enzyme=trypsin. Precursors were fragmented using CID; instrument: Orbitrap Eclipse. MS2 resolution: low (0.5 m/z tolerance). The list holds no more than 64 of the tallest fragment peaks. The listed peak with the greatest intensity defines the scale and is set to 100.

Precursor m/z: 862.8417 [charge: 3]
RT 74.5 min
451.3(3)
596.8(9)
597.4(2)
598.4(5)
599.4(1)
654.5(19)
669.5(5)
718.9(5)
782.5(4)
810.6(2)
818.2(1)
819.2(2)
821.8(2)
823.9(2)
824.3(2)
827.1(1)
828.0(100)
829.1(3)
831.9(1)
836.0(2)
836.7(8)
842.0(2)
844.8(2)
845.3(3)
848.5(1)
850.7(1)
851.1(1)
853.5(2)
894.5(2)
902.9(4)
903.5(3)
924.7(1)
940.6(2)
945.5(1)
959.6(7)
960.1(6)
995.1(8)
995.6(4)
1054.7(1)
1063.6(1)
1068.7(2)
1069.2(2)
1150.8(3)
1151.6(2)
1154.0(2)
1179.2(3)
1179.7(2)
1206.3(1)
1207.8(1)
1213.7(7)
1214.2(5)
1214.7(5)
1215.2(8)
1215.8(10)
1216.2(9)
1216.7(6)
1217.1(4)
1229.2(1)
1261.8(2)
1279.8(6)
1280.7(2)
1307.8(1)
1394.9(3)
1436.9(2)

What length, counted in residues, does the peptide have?
It has 15 residues.

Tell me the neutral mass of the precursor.
Result 2585.503 Da; calc: (m/z − 1.00728) × 3.

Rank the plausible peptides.
(+304.21)-RK(+304.21)PSDDEPLSALAFK(+304.21)
ID confidence: 99%

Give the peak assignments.
y1+ +K(+304.21) 451.3 | y2+ +F 598.4 | y3+ +A 669.5 | y4+ +L 782.5 | y8+ 1150.8 | y9+ +E 1279.8 | y10+ +D 1394.9 | b5++ 596.8 | b6++ +D 654.5 | b7++ +E 718.9 | b11++ 902.9 | b12++ +L 959.6 | b13++ +A 995.1 | y2+ isotope 599.4 | y8+ isotope 1151.6 | y9+ isotope 1280.7